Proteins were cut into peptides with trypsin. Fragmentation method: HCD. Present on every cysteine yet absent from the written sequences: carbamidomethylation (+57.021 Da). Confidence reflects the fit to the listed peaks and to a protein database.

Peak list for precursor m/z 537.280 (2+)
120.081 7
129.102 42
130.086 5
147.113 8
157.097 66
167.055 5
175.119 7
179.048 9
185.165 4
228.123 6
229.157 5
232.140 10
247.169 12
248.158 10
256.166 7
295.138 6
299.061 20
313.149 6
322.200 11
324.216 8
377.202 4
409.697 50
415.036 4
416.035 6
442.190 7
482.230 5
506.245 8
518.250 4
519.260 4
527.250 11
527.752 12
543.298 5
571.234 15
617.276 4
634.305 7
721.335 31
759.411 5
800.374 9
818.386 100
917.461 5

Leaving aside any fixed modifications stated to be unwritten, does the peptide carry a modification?
Yes. Modification(s): carbamylation on the N-terminus.

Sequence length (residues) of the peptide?
The peptide is 9 residues long.

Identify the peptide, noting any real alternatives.
[Carbamyl]-LVPSQEETK
Confidence: strong, 90%

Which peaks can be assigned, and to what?
- 129.10: a1
- 130.09: y1-NH3
- 147.11: y1
- 157.10: b1
- 248.16: y2
- 256.17: b2
- 295.14: int. PSQ-H2O
- 313.15: int. PSQ
- 377.20: y3
- 409.70: y7++
- 442.19: int. PSQE
- 506.25: y4
- 571.23: int. PSQEE
- 617.28: y5-NH3
- 634.31: y5
- 721.34: y6
- 800.37: y7-H2O
- 818.39: y7
- 917.46: y8

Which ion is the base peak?
At m/z 818.386: y7, corresponding to the last 7 residues (PSQEETK), charge 1+.

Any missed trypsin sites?
No missed sites.

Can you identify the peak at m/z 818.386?
m/z 818.386 represents y7, namely the last 7 residues (PSQEETK), charge 1+.